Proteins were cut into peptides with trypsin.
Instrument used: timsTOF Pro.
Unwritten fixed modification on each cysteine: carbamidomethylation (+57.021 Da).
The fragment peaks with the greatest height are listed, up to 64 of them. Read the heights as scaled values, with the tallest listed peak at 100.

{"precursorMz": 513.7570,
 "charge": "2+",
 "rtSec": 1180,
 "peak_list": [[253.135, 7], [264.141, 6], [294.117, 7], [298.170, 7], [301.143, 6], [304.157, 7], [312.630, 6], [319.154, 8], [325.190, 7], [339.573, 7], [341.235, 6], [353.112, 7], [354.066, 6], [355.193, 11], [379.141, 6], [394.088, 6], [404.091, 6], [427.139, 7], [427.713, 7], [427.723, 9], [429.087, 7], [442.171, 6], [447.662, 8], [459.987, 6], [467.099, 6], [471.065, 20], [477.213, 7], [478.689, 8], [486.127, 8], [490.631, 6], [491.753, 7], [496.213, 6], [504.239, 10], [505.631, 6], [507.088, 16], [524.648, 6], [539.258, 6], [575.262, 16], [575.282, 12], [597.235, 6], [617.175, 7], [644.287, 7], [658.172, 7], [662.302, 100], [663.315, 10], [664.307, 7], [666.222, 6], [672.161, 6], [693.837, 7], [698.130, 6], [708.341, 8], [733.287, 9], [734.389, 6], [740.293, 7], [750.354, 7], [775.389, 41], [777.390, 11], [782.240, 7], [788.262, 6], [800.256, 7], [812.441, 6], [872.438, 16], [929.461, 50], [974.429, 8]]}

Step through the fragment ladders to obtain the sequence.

In neutral form, the 2+ precursor at m/z 513.7570 has a mass of 1025.499 Da.

y fragments, read from the C-terminus, starting with one water and one proton (19.018):
y2 304.157: +285.139 = a gap (could be E + R, or V + W, in either order)
y4 504.239: +200.082 = a gap (could be A + E, in either order)
y5 575.282: +71.043 = A
y6 662.302: +87.020 = S
y7 775.389: +113.087 = L/I
y8 872.438: +97.049 = P
y9 929.461: +57.023 = G
Gap from the last y ion to MH+: 97.05 = P

Sequence with mass gaps: PGPLSA[200.082 Da][285.139 Da]. Any L could be I.

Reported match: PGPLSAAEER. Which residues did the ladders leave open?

AE accounts for the 200.082 gap (calc. 200.080).
ER accounts for the 285.139 gap (calc. 285.144).
Calculated mass 1025.514 Da; observed 1025.499 Da.

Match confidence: 0.99
Peak assignments: 304.157: y2+, 504.239: y4+, 575.282: y5+, 662.302: y6+, 775.389: y7+, 872.438: y8+, 929.461: y9+, 644.287: y6-H2O+, 427.723: y8-H2O++, 355.193: int. GPLS